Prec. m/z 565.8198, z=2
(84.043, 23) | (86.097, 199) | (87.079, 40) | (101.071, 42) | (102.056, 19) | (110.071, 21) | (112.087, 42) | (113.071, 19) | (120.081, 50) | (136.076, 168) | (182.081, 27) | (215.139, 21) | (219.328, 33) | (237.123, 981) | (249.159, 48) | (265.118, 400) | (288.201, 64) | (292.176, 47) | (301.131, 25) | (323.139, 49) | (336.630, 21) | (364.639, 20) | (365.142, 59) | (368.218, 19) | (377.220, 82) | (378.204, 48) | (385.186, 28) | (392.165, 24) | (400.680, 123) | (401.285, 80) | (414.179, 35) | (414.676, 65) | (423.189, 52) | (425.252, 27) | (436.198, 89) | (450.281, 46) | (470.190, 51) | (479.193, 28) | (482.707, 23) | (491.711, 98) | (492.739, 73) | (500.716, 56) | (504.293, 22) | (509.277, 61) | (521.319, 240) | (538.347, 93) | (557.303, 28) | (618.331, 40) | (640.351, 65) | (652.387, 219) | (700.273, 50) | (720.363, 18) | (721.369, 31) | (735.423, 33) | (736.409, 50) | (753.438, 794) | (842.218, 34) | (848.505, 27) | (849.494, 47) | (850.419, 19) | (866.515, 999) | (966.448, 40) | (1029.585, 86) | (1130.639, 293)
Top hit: TYLTNHLRL
Probability: 0.99
Other possibilities: nothing close
Precursor error: +0.6 ppm; Explained intensity: 71%; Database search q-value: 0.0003; From protein: Zinc finger protein 697 (ZNF697, Q5TEC3); Taxon: Homo sapiens; Residues whose order the peaks leave open: R8-L9
Interpreted peaks: 86.097 [L/I immonium], 110.071 [H immonium], 112.087 [R-NH3 immonium], 136.076 [Y immonium], 215.139 [internal LT], 237.123 [a2], 265.118 [b2], 288.201 [y2], 368.218 [y6-H2O 2+], 377.220 [y6 2+], 378.204 [b3], 401.285 [y3], 425.252 [y7-NH3 2+], 521.319 [y4-NH3], 538.347 [y4], 557.303 [precursor-NH3 2+], 652.387 [y5], 735.423 [y6-H2O], 736.409 [y6-NH3], 753.438 [y6], 848.505 [y7-H2O], 849.494 [y7-NH3], 866.515 [y7], 1029.585 [y8]

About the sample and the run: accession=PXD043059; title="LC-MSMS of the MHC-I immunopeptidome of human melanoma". Species of origin: Homo sapiens. The sample: extract: MHC class I immunoprecipitated peptides. Protease: none. Data acquired on orbitrap.